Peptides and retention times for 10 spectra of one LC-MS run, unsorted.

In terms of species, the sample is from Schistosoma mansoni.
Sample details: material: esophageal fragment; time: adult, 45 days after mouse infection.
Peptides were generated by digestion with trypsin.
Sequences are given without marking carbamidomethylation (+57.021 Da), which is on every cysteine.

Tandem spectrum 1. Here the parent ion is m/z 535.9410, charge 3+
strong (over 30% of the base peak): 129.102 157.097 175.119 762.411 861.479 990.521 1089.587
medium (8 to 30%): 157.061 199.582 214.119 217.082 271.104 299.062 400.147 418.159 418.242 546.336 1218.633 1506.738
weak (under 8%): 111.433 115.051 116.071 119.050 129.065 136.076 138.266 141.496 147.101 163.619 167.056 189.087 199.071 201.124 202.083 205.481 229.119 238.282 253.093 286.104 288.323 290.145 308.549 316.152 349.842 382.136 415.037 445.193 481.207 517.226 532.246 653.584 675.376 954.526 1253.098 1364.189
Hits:
  VGGSSEVEVSEKKDR, 0.99
Interpreted peaks:
762.411  y6
861.479  y7
990.521  y8
1089.587  y9
175.119  y1
157.097  b2
129.102  a2
546.336  y4
1506.738  y14
1218.633  y10
214.119  b3
217.082  int(SE)
418.242  y3
675.376  y5
201.124  int(EV-CO)
202.083  int(GGS)
199.071  int(SE-H2O)
316.152  int(SEV)
517.226  b6
189.087  int(SE-CO)
229.119  int(EV)
290.145  y2
445.193  int(SEVE)
115.051  int(GG)
Recorded at 18.0 min

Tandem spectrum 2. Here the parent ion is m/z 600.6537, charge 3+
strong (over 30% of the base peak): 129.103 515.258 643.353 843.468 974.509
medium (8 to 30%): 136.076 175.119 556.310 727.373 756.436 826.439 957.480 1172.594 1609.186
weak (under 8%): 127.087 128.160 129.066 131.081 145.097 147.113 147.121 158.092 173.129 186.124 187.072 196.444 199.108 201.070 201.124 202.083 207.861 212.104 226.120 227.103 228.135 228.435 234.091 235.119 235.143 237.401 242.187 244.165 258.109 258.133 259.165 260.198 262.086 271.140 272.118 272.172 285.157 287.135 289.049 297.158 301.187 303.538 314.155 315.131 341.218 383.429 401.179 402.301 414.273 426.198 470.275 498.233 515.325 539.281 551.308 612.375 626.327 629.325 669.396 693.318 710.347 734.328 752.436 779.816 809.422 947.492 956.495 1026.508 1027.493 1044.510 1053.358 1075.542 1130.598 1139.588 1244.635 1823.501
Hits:
  KGEQINGVMSIKPNER, 0.99
Interpreted peaks:
515.258  y4
974.509  y8
843.468  y7
643.353  y5
826.439  b8
727.373  b7
175.119  y1
756.436  y6
957.480  b9
556.310  b5
1044.510  b10
315.131  int(GEQ)
1130.598  y10
271.140  int(NGV)
626.327  y5-NH3
498.233  y4-NH3
809.422  b8-NH3
228.135  int(IN)
1026.508  b10-H2O
401.179  y3-NH3
1139.588  b11-H2O
1244.635  y11
1027.493  b10-NH3
201.124  int(SI)
426.198  b4-NH3
187.072  int(GE)
710.347  b7-NH3
242.187  int(IK)
956.495  y8-H2O
258.109  int(EQ)
173.129  int(SI-CO)
297.158  b3-H2O
186.124  b2
539.281  b5-NH3
212.104  int(PN)
158.092  y1-NH3
287.135  y2-NH3
285.157  int(ING)
258.133  y4 2+
Probably mixed in: TCQTHPEYNGPTLGPK [z=3] - y1 147.113, y2 244.165, b2 262.086, y3 301.187, y4 414.273, y6 612.375, y7 669.396, y10 1075.542, y11 1172.594
Recorded at 32.2 min

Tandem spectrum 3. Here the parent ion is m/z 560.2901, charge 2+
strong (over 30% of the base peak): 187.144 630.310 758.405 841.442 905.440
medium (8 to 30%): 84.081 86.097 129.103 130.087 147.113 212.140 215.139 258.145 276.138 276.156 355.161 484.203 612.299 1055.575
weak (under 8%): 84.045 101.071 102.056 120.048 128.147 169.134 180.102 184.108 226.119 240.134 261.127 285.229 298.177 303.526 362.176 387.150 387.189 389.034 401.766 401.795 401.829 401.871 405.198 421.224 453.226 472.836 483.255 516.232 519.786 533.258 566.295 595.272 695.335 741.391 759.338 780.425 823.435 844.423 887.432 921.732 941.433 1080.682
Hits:
  TLM[+15.9949]KPQEEK, 0.99
Interpreted peaks:
630.310  y5
187.144  a2
841.442  y7-CH4SO
758.405  y6
905.440  y7
129.103  y1-H2O
215.139  b2
84.081  Imm-K-NH3
147.113  y1
612.299  y5-H2O
258.145  y2-H2O
276.138  int(M[+15.9949]K)
484.203  int(PQEE)
355.161  int(PQE)
276.156  y2
130.087  y1-NH3
86.097  Imm-L/I
101.071  Imm-Q
405.198  y3
387.189  y3-H2O
226.119  int(PQ)
780.425  b7-CH4SO
533.258  y4
844.423  b7
362.176  b3
261.127  int(LM[+15.9949])
483.255  int(KPQE)
453.226  y7 2+
887.432  y7-H2O
516.232  y4-NH3
421.224  y7-CH4SO 2+
298.177  b3-CH4SO
102.056  Imm-E
84.045  Imm-E-H2O
387.150  int(QEE)
Recorded at 15.7 min

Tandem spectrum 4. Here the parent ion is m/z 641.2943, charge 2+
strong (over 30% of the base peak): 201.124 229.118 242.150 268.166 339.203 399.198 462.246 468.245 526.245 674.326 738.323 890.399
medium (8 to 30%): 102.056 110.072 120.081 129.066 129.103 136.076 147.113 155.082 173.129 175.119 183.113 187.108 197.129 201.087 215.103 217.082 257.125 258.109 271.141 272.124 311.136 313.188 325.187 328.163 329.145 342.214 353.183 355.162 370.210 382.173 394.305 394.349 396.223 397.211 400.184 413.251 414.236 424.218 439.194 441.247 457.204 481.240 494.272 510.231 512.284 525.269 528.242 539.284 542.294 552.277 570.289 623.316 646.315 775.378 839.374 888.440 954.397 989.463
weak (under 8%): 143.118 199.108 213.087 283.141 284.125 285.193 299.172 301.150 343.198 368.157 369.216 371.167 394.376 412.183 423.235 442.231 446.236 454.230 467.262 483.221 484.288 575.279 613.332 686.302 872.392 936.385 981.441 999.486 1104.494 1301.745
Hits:
  LDVDTPDGFM[+15.9949]R, 0.99
Interpreted peaks:
674.326  y6-CH4SO
201.124  a2
738.323  y6
229.118  b2
890.399  y8-CH4SO
462.246  y4-CH4SO
526.245  y4
954.397  y8
775.378  y7-CH4SO
839.374  y7
175.119  y1
989.463  y9-CH4SO
120.081  Imm-F
936.385  y8-H2O
1104.494  y10-CH4SO
Recorded at 43.4 min

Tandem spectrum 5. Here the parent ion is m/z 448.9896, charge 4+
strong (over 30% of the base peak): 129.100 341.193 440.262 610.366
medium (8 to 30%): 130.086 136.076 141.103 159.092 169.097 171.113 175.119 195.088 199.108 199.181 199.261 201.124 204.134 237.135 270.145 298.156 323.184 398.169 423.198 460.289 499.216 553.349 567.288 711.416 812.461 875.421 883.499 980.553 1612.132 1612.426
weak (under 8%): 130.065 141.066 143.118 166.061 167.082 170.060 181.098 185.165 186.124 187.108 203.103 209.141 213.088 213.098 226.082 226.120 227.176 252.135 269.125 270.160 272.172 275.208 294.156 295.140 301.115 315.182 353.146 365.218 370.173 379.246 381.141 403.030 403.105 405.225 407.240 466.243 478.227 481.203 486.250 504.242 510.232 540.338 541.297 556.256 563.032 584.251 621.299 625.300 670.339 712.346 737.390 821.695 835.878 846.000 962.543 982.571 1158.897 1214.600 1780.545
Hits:
  TPNGEWKPATTGLVHGK, 0.99
Interpreted peaks:
341.193  y3
440.262  y4
610.366  y6
711.416  y7
980.553  y10
159.092  Imm-W
204.134  y2
812.461  y8
883.499  y9
171.113  a2
398.169  int(PNGE)
199.108  b2
323.184  y3-H2O
553.349  y5
499.216  b5
130.086  y1-NH3
270.145  int(PAT)
370.173  b4
252.135  int(PAT-H2O)
353.146  b4-NH3
712.346  int(PNGEWK)
962.543  y10-H2O
186.124  y2-H2O
481.203  b5-H2O
301.115  int(NGE)
294.156  int(VHG)
269.125  int(PNG)
407.240  int(GLVH)
541.297  int(PATTGL)
181.098  b2-H2O
295.140  b3-H2O
187.108  y2-NH3
Recorded at 33.3 min

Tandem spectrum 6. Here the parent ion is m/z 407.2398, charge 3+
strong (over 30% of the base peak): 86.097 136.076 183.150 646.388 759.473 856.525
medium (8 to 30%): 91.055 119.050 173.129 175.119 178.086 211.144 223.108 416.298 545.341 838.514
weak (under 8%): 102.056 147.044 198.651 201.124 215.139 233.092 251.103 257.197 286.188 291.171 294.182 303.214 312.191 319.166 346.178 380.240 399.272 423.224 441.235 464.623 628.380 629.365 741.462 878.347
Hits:
  YSIPLTELKR, 0.99
Interpreted peaks:
136.076  Imm-Y
646.388  y5
856.525  y7
86.097  Imm-L/I
759.473  y6
183.150  int(IP-CO)
173.129  int(SI-CO)
175.119  y1
223.108  a2
211.144  int(IP)
545.341  y4
416.298  y3
838.514  y7-H2O
251.103  b2
741.462  y6-H2O
303.214  y2
233.092  b2-H2O
629.365  y5-NH3
312.191  int(PLT)
201.124  int(SI)
441.235  int(PLTE)
286.188  y2-NH3
380.240  y6 2+
294.182  int(PLT-H2O)
628.380  y5-H2O
102.056  Imm-E
399.272  y3-NH3
215.139  int(LT)
346.178  b3-H2O
Recorded at 43.1 min

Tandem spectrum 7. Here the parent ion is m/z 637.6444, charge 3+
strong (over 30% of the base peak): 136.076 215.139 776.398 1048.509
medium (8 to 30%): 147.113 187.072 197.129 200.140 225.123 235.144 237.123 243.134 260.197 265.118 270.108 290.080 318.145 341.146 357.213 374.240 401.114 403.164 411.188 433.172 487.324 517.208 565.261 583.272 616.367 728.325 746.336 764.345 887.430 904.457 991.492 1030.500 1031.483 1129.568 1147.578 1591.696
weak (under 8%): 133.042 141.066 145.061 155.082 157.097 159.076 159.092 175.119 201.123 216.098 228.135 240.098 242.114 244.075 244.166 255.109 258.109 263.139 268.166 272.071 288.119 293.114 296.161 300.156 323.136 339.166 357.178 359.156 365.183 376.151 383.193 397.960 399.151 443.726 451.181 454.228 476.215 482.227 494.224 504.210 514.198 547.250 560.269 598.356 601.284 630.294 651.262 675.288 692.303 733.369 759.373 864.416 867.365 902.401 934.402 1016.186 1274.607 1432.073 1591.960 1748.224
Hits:
  ELADATYVGSQCELNLK, 0.99
Interpreted peaks:
1048.509  y9
776.398  y6
136.076  Imm-Y
215.139  a2
374.240  y3
887.430  y7-NH3
487.324  y4
616.367  y5
583.272  b6-H2O
1147.578  y10
1031.483  y9-NH3
991.492  y8
411.188  b4-H2O
147.113  y1
1030.500  y9-H2O
270.108  int(DAT-H2O)
746.336  b7-H2O
260.197  y2
904.457  y7
235.144  int(YV-CO)
237.123  int(TY-CO)
1129.568  y10-H2O
403.164  int(CEL)
187.072  int(AD)
243.134  b2
265.118  int(TY)
225.123  b2-H2O
290.080  int(CE)
357.213  y3-NH3
517.208  int(CELN)
200.140  int(LN-CO)
764.345  b7
272.071  int(CE-H2O)
228.135  int(LN)
601.284  b6
296.161  b3-H2O
288.119  int(DAT)
759.373  y6-NH3
598.356  y5-H2O
482.227  b5-H2O
133.042  Imm-C(cam)
263.139  int(YV)
258.109  int(ADA)
145.061  int(GS)
216.098  int(SQ)
357.178  int(ELN)
339.166  int(ELN-H2O)
451.181  int(DATY)
443.726  y7-H2O 2+
157.097  int(VG)
359.156  int(ADAT)
244.166  y4 2+
300.156  int(LAD)
159.076  int(AD-CO)
Recorded at 51.0 min

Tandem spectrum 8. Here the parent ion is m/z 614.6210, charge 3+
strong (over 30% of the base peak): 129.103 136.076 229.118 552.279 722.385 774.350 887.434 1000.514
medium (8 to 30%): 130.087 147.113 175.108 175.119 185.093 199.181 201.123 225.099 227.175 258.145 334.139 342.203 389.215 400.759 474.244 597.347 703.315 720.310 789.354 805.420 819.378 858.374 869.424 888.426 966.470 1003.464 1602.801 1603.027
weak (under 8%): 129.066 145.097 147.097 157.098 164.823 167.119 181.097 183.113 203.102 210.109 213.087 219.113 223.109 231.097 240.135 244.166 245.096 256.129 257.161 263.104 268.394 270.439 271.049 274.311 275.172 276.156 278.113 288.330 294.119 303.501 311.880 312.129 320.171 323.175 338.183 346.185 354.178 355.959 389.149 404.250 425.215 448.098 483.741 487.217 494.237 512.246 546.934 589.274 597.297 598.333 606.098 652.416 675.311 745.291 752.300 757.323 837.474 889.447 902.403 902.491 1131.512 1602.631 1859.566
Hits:
  ISHSSYNSPM[+15.9949]GLYNQK, 0.99
Interpreted peaks:
722.385  y6
129.103  y1-H2O
136.076  Imm-Y
552.279  y4
789.354  b7
130.087  y1-NH3
201.123  b2
858.374  b8-H2O
147.113  y1
389.215  y3
966.470  y8
258.145  y2-NH3
805.420  y7-CH4SO
869.424  y7
512.246  b5
338.183  b3
675.311  b6
483.741  y8 2+
487.217  b9 2+
257.161  y2-H2O
275.172  y2
494.237  b5-H2O
320.171  b3-H2O
294.119  int(SHS-H2O)
389.149  int(SPM[+15.9949]G)
312.129  int(SHS)
425.215  b4
183.113  b2-H2O
Probably mixed in: VEIIANDQGNR [z=2] - y1 175.119, b2 229.118, b3 342.203, y3 346.185, y4 474.244, y5 589.274, y6 703.315, y7 774.350, y8 887.434, y9 1000.514
Recorded at 29.5 min

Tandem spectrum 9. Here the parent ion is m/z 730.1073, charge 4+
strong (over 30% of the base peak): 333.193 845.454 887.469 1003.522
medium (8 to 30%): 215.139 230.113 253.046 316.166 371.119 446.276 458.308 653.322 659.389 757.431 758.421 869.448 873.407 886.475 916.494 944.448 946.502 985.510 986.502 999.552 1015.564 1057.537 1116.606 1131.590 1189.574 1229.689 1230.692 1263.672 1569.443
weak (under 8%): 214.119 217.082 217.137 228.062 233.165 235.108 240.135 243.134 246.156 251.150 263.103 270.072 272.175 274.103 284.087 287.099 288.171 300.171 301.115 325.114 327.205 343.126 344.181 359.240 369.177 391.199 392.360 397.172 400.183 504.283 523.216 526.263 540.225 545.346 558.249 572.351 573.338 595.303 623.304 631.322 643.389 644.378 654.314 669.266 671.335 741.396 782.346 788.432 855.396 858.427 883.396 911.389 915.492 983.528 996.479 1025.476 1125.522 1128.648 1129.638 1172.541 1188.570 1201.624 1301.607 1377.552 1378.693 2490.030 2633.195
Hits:
  NGDTLELHCELEKDFIGTGENVIWK, 0.99
Interpreted peaks:
1003.522  y9
333.193  y2
845.454  y7
446.276  y3
1116.606  y10
986.502  y9-NH3
946.502  y8
659.389  y5
316.166  y2-NH3
371.119  b4-NH3
1263.672  y11
985.510  y9-H2O
540.225  int(ELHC)
545.346  y4
270.072  b3-NH3
287.099  b3
400.183  int(GENV)
344.181  int(TLE)
301.115  int(GEN)
504.283  int(KDFI)
1378.693  y12
391.199  int(KDF)
788.432  y6
274.103  int(GDT)
327.205  int(NVI)
Recorded at 66.9 min

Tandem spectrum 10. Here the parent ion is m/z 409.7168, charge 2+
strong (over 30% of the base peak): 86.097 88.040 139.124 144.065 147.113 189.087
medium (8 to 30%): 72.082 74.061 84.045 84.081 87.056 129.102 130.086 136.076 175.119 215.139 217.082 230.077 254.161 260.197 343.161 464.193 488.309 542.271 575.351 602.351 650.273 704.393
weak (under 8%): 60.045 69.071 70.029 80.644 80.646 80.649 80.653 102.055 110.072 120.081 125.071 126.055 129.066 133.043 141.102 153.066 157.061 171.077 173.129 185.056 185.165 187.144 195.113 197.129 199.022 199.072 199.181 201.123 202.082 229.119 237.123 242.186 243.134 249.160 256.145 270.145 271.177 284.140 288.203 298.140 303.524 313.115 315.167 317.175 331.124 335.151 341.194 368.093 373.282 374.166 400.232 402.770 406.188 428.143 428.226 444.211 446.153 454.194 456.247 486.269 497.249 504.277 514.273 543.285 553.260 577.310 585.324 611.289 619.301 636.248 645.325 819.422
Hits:
  DTNDIIK, 0.99
Interpreted peaks:
86.097  Imm-L/I
147.113  y1
88.040  a1
189.087  a2
602.351  y5
84.081  Imm-K-NH3
343.161  int(NDI)
260.197  y2
129.102  y1-H2O
130.086  y1-NH3
74.061  Imm-T
87.056  Imm-N
488.309  y4
217.082  b2
585.324  y5-NH3
373.282  y3
199.072  b2-H2O
446.153  b4
428.143  b4-H2O
242.186  y2-H2O
313.115  b3-H2O
331.124  b3
456.247  int(NDII)
444.211  int(TNDI)
Recorded at 28.0 min